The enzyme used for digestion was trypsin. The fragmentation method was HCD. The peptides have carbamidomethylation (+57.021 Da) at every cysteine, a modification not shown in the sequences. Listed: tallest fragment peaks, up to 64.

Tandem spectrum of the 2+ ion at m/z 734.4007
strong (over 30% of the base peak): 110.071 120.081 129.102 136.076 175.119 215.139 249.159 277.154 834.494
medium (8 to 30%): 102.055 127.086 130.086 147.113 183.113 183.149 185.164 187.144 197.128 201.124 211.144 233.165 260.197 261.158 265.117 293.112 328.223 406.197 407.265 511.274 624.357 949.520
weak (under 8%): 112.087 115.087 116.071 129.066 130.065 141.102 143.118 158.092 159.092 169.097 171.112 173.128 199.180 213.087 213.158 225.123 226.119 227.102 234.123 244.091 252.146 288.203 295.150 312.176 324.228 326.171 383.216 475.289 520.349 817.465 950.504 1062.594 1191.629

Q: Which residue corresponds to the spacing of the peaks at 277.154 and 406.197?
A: For a gap of 129.043, the match is glutamate (E), with residue mass 129.043.

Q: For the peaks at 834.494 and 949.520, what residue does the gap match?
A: Gap of 115.026 observed, consistent with residue mass 115.027 for aspartate (D).

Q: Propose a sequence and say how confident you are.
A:
#1 IYEIDPLLQAHR, 99%

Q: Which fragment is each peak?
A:
136.08: immonium Y
249.16: a2
834.49: y7
175.12: y1
277.15: b2
110.07: immonium H
293.11: int(YE)
265.12: int(YE-CO)
406.20: b3
183.15: int(PL-CO)
211.14: int(PL)
949.52: y8
102.06: immonium E
624.36: y5
511.27: y4
817.47: y7-NH3
158.09: y1-NH3
383.22: y3
295.15: y2-NH3
112.09: immonium R-NH3
1062.59: y9
312.18: y2
326.17: int(IDP)
213.09: int(DP)
324.23: int(PLL)